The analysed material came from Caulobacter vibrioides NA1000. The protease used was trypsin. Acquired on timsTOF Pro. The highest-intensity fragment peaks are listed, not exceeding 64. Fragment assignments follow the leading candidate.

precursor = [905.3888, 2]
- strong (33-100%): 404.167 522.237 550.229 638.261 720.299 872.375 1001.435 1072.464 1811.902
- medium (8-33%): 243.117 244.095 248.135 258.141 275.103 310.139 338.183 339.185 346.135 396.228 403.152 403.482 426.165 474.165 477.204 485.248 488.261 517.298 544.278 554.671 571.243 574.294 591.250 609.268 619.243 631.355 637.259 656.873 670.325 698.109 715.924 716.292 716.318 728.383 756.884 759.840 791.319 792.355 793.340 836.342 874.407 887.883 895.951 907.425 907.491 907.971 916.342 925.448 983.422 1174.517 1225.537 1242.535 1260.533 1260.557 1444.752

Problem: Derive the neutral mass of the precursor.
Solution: The calculation (m/z − 1.00728) × 2 returns 1808.763 Da.

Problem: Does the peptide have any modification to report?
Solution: Yes, cyclisation to pyroglutamate on the N-terminus.

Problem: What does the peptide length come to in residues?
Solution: The peptide has 16 residues.

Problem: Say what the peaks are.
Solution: b(2) (275.103); y(2) (338.183); b(3) (346.135); y(3) (485.248); b(5) (550.229); a(6) (609.268); b(6)-H2O (619.243); b(6) (637.259); y(5) (670.325); b(7)-H2O (720.299); y(14)-NH3^2 (759.840); y(7) (872.375); y(8)-H2O (983.422); y(8) (1001.435); y(9) (1072.464); y(11)-H2O (1242.535); y(11) (1260.557)

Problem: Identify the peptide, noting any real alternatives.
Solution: [Gln->pyro-Glu]-QYAGFSTAEDSNAFYR - 99%

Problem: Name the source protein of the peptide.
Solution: Methylmalonyl-CoA mutase (CCNA_02459, A0A0H3C9U4), residues 76 to 91.